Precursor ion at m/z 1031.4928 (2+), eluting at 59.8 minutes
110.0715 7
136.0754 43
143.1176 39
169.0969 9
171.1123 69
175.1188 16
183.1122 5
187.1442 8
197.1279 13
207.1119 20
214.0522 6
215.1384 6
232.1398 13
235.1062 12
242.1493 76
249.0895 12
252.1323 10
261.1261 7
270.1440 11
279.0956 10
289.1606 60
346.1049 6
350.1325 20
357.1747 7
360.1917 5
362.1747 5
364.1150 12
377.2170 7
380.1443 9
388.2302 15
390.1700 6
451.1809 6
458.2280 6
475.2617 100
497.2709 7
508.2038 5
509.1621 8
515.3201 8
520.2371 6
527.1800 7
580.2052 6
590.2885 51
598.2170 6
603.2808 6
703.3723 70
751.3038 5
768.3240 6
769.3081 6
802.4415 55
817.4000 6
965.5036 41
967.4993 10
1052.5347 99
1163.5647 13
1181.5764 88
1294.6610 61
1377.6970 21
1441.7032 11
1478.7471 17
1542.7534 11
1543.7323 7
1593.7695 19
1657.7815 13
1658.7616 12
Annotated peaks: 475.26 (y5); 1052.53 (y10); 1181.58 (y11); 242.15 (b3); 703.37 (y7); 171.11 (b2); 1294.66 (y12); 289.16 (y3); 802.44 (y8); 590.29 (y6); 136.08 (imm(Y)); 965.50 (y9); 143.12 (a2); 1377.70 (y13-CH4SO); 350.13 (AYD internal); 207.11 (AY-CO internal); 1593.77 (y15-CH4SO); 1478.75 (y14-CH4SO); 175.12 (y1); 388.23 (y4); 1657.78 (y15); 232.14 (y2); 1163.56 (y11-H2O); 249.09 (TM[+15.9949] internal); 235.11 (AY internal); 364.12 (DTM[+15.9949] internal); 1441.70 (y13); 1542.75 (y14); 279.10 (YD internal); 380.14 (YDT internal); 261.13 (M[+15.9949]L internal); 527.18 (YDTM[+15.9949] internal); 451.18 (AYDT internal); 520.24 (b5); 346.10 (DTM[+15.9949]-H2O internal); 603.28 (b6-H2O); 768.32 (b7); 390.17 (M[+15.9949]LE internal); 362.17 (TM[+15.9949]L internal)
Plausible peptides: {"GIAYDTM[+15.9949]LESYVLDSVGGR": "99%"}
PTMs: oxidation on M7 | Monoisotopic mass: 2060.9725 Da | Explained intensity: 86% | Bonds covered: 17 of 18 | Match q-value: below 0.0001 | Neutral mass: 2060.971 Da | Stretches of unproven order: G1-I2

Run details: Protein cleavage by trypsin. Spectra were acquired by HCD fragmentation; the instrument was Q Exactive.